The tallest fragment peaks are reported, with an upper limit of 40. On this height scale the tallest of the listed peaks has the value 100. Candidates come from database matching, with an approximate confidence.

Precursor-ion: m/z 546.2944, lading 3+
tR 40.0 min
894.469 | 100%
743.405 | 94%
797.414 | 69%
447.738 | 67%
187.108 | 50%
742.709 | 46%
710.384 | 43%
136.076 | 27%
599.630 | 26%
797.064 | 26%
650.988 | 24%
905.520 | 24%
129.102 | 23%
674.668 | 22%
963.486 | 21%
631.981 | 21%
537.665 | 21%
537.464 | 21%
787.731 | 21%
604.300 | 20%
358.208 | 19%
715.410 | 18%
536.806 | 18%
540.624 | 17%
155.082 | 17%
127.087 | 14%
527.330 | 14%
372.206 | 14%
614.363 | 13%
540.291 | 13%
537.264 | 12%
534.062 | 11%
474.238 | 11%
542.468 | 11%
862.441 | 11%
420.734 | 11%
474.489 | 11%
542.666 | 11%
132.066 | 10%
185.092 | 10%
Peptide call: RKELSEPSSTRIYA
Certainty: 0.90
Other contenders: none in contention
Formula: C70H117N21O24
Calculated monoisotopic mass: 1635.8580 Da
Share of listed intensity explained: 49%
Protein: Carbamoyl-phosphate synthase [ammonia], mitochondrial (CPS1, P31327)
Species: Homo sapiens
Peak annotations: 136.076 (Imm-Y) | 185.092 (int(PS)) | 372.206 (b6²⁺) | 420.734 (b7²⁺) | 447.738 (y8²⁺) | 527.330 (b4) | 540.291 (p-H2O³⁺) | 540.624 (p-H2O³⁺+i) | 614.363 (b5) | 710.384 (y6) | 715.410 (a6) | 743.405 (b6) | 797.414 (y7) | 894.469 (y8)

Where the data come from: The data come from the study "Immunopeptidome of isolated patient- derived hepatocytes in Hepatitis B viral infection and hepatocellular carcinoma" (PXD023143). The sample was obtained from Homo sapiens. HLA-I immunoprecipitation from isolated hepatocytes; peptides eluted with 0.15% TFA, 10 kDa filtered, C18/HLB desalted; nanoLC (50 cm C18, 2 h gradient) on Orbitrap Fusion Lumos, positive mode, DDA with HCD fragmentation. Conditions of this sample: extract: HLA-I bound peptides (immunoprecipitation). The experiment did not involve protease digestion of the sample. Note that the data were acquired on Orbitrap Fusion Lumos with HCD fragmentation.